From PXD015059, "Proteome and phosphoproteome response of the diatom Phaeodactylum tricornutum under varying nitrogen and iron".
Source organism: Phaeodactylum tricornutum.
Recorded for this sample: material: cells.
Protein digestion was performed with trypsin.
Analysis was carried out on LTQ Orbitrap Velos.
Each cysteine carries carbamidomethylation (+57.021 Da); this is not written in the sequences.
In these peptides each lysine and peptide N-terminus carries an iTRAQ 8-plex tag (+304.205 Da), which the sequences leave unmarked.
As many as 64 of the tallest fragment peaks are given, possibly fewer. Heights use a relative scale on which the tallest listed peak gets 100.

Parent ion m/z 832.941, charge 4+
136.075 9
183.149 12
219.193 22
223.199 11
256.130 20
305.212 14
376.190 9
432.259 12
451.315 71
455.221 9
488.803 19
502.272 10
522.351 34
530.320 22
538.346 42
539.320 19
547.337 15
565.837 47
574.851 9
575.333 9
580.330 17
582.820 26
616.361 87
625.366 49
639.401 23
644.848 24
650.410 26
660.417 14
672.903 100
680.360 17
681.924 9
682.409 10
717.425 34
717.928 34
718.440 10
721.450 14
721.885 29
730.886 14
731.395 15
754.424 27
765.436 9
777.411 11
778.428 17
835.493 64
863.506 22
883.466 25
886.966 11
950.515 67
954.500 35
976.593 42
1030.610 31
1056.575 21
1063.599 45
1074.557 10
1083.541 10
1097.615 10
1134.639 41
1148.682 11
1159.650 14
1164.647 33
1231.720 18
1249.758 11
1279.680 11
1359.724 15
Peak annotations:
mz,ion
451.315,y1
538.346,y2
639.401,y3
754.424,y4
883.466,y5
954.500,y6
1164.647,y8
582.820,y8²⁺
1279.680,y9
547.337,b2
660.417,b3
1030.610,b7
1159.650,b8
1359.724,b10
530.320,b2-NH3
305.212,intact tag
Putative IDs:
1) LQ[Deamidated]ISSPVEEATLSEIFDPLAEDTSK: 0.98
Modified residues: deamidation on Q2; Chemical formula: C133[13C]14H238N32[15N]2O52; Monoisotopic mass: 3327.7435 Da; Matched intensity: 27%; Bond coverage: 13 of 24; Protein's organism: Phaeodactylum tricornutum; Neutral mass: 3327.735 Da; Order not shown by the fragments: L1-Q2, S4-V7, E9-A10, T11-F16, P18-L19